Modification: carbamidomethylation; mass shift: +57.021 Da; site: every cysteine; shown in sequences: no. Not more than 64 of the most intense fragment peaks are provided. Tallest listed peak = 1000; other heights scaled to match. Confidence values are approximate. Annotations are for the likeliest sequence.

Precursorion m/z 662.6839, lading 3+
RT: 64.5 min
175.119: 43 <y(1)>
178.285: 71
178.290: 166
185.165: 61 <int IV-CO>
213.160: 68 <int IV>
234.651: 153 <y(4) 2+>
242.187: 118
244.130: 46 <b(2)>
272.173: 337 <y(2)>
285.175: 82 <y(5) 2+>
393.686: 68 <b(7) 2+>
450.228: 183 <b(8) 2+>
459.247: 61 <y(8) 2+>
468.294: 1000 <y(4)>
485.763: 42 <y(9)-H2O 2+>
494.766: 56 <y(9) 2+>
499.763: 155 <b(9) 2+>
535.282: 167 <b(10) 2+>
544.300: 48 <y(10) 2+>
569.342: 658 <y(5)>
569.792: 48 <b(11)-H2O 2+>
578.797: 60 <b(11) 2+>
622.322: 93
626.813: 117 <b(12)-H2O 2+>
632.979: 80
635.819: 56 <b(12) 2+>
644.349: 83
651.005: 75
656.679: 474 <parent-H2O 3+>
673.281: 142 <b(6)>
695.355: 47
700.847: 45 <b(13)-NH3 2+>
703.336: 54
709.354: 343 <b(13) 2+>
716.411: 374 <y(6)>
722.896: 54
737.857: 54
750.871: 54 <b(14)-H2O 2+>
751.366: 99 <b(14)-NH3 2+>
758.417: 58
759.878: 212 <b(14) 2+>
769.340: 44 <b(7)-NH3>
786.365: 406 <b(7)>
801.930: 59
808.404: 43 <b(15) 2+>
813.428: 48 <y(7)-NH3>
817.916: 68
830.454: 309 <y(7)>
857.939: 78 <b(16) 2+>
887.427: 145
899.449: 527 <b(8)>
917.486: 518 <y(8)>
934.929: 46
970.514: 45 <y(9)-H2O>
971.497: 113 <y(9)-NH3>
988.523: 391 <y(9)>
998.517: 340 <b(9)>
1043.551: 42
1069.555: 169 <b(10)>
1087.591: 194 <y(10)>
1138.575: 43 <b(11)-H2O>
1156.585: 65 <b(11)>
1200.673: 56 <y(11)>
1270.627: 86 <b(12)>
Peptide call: DKEGNEIIVASNFTPVPR 0.99
Mods: none
Theoretical neutral mass: 1985.0218 Da
Mass error: +4.1 ppm
Cleavages seen: 13 of 17
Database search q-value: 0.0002
Source protein: 1,4-alpha-glucan branching enzyme GlgB (glgB, Q8X6X6)
Order not shown by the fragments: D1-K2, E3-E6

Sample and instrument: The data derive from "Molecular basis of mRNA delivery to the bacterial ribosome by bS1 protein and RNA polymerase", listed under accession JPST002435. Taxon: Escherichia coli. The sample: fraction: peptide SEC fraction 9. Proteins were proteolysed with trypsin. Run on Orbitrap Fusion Lumos, fragmented with HCD.